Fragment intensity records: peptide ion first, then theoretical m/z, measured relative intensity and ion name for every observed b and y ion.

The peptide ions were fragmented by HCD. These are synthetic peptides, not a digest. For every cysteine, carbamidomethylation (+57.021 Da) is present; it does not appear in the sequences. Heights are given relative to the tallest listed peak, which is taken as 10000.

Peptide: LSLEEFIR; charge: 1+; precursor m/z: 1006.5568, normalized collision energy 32
m/z 175.119 intensidad 10000 = y1; m/z 288.203 intensidad 713 = y2; m/z 435.271 intensidad 4092 = y3; m/z 443.250 intensidad 813 = b4; m/z 564.314 intensidad 5190 = y4;
m/z 572.293 intensidad 946 = b5

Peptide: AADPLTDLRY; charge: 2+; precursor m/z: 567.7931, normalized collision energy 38
m/z 143.081 intensidad 3708 = b2; m/z 182.081 intensidad 297 = y1; m/z 258.108 intensidad 1975 = b3; m/z 334.174 intensidad 16 = y5²⁺; m/z 338.182 intensidad 566 = y2;
m/z 355.161 intensidad 368 = b4; m/z 390.716 intensidad 39 = y6²⁺; m/z 439.243 intensidad 2448 = y7²⁺; m/z 451.266 intensidad 10000 = y3; m/z 468.245 intensidad 110 = b5;
m/z 496.756 intensidad 61 = y8²⁺; m/z 566.293 intensidad 2029 = y4; m/z 569.293 intensidad 44 = b6; m/z 667.341 intensidad 7480 = y5; m/z 780.425 intensidad 4402 = y6;
m/z 877.478 intensidad 6978 = y7; m/z 992.505 intensidad 835 = y8; m/z 1063.542 intensidad 109 = y9

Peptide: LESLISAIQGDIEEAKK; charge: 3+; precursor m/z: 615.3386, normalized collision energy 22
m/z 147.113 intensidad 177 = y1; m/z 243.134 intensidad 3220 = b2; m/z 330.166 intensidad 520 = b3; m/z 443.250 intensidad 451 = b4; m/z 509.264 intensidad 128 = y9²⁺;
m/z 556.334 intensidad 149 = b5; m/z 565.806 intensidad 178 = y10²⁺; m/z 601.325 intensidad 461 = y11²⁺; m/z 644.841 intensidad 1851 = y12²⁺; m/z 701.383 intensidad 2104 = y13²⁺;
m/z 714.403 intensidad 169 = b7; m/z 757.925 intensidad 814 = y14²⁺; m/z 801.441 intensidad 10000 = y15²⁺; m/z 865.962 intensidad 1133 = y16²⁺; m/z 889.463 intensidad 170 = y8

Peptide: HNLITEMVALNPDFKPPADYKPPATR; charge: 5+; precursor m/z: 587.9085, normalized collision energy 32
m/z 175.119 intensidad 831 = y1; m/z 252.109 intensidad 1953 = b2; m/z 271.158 intensidad 2693 = y5²⁺; m/z 290.166 intensidad 550 = b5²⁺; m/z 335.206 intensidad 474 = y6²⁺;
m/z 354.687 intensidad 349 = b6²⁺; m/z 365.193 intensidad 3186 = b3; m/z 404.884 intensidad 187 = y11³⁺; m/z 416.737 intensidad 1153 = y7²⁺; m/z 420.208 intensidad 527 = b7²⁺;
m/z 444.257 intensidad 1262 = y4; m/z 469.742 intensidad 499 = b8²⁺; m/z 478.277 intensidad 3037 = b4; m/z 496.605 intensidad 241 = y13³⁺; m/z 541.309 intensidad 9868 = y5;
m/z 558.296 intensidad 786 = y10²⁺; m/z 567.298 intensidad 5552 = y15³⁺; m/z 579.325 intensidad 1361 = b5; m/z 605.313 intensidad 2515 = y16³⁺; m/z 606.822 intensidad 10000 = y11²⁺;
m/z 643.007 intensidad 455 = y17³⁺; m/z 666.686 intensidad 1938 = y18³⁺; m/z 667.350 intensidad 1410 = b12²⁺; m/z 669.404 intensidad 580 = y6; m/z 670.870 intensidad 1019 = y12²⁺;
m/z 699.709 intensidad 538 = y19³⁺; m/z 708.367 intensidad 7612 = b6; m/z 744.404 intensidad 1357 = y13²⁺; m/z 801.917 intensidad 591 = y14²⁺; m/z 832.468 intensidad 995 = y7;
m/z 839.408 intensidad 4595 = b7; m/z 850.444 intensidad 6509 = y15²⁺; m/z 907.465 intensidad 1880 = y16²⁺; m/z 933.490 intensidad 305 = y25³⁺; m/z 938.476 intensidad 536 = b8;
m/z 947.495 intensidad 645 = y8; m/z 999.526 intensidad 223 = y18²⁺; m/z 1009.514 intensidad 459 = b9; m/z 1115.584 intensidad 758 = y10; m/z 1212.637 intensidad 3784 = y11

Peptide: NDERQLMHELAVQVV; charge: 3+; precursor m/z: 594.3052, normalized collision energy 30
m/z 118.086 intensidad 1619 = y1; m/z 217.155 intensidad 1644 = y2; m/z 512.735 intensidad 643 = b8²⁺; m/z 577.256 intensidad 1843 = b9²⁺; m/z 633.798 intensidad 3350 = b10²⁺;
m/z 669.317 intensidad 10000 = b11²⁺; m/z 718.851 intensidad 5088 = b12²⁺; m/z 782.880 intensidad 4641 = b13²⁺; m/z 832.415 intensidad 398 = b14²⁺; m/z 887.404 intensidad 441 = b7